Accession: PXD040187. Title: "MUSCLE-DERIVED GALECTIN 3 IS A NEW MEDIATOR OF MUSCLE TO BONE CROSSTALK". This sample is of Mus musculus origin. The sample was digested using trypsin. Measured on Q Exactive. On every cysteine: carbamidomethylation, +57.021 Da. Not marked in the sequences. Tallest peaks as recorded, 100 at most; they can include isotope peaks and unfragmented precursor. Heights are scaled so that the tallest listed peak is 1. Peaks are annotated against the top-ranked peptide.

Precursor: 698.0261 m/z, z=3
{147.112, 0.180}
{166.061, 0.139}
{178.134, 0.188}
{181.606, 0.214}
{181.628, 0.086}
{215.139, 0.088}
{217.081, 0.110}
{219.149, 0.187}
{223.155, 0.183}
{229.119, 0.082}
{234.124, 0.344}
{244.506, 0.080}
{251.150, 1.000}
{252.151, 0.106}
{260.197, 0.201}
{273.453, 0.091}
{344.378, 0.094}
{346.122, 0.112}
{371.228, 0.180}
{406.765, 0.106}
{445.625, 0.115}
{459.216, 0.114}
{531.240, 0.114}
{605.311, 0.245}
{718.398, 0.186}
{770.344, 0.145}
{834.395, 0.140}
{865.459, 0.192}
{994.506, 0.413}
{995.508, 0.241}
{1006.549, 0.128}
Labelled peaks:
y1 147.112
LT internal 215.139
TD internal 217.081
a2 223.155
VE internal 229.119
b2 251.150
b2 13C 252.151
y2 260.197
TDE internal 346.122
y3-H2O 371.228
y5 605.311
y6 718.398
b8-H2O 834.395
y7 865.459
y8 994.506
y8 13C 995.508
Sequences that fit:
1. LHTEGDKAFVEFLTDEIK (prob. 90%)
Modified residues: none | Formula: C95H146N22O31 | Monoisotopic mass: 2091.0524 Da | Precursor error: +1.9 ppm | Intensity explained: 63% | Backbone bonds with an ion: 7 of 17 | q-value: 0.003 | Protein: Complement component 1 Q subcomponent-binding protein, mitochondrial (C1qbp, O35658) | Location: 71-88 | Specificity: one end was not made by the enzyme